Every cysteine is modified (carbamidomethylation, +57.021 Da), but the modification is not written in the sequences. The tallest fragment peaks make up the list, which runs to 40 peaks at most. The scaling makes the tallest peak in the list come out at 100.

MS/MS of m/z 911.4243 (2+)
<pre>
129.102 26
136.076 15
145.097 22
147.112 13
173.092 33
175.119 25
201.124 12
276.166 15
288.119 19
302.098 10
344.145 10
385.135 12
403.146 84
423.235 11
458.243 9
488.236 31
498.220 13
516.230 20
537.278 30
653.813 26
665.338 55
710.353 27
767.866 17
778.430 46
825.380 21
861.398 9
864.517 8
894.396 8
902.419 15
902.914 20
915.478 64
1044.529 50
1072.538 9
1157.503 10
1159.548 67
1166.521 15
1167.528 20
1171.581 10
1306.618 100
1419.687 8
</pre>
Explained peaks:
y1 175.12
y2 276.17
y3 423.24
y4 537.28
y5 665.34
y7 915.48
y7^2 458.24
y8 1044.53
y9 1159.55
y10 1306.62
y10^2 653.81
y11^2 710.35
y12^2 767.87
y13^2 825.38
b2 173.09
b3 288.12
b4 403.15
b5 516.23
b10 1157.50
b4-H2O 385.14
b5-H2O 498.22
a2 145.10
a5 488.24
p-H2O^2 902.42
p-NH3^2 902.91
internal ADD 302.10
internal DDI 344.15
Candidate sequences:
1) TADDIFDEHLQNFTR	99%
Formula: C79H116N22O28
Mass error: +0.6 ppm
Share of listed intensity explained: 80%
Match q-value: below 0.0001

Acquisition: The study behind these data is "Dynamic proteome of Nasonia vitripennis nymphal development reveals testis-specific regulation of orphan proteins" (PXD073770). Sample species: Nasonia vitripennis. The peptides come from proteins digested with trypsin. The instrument was Q Exactive HF.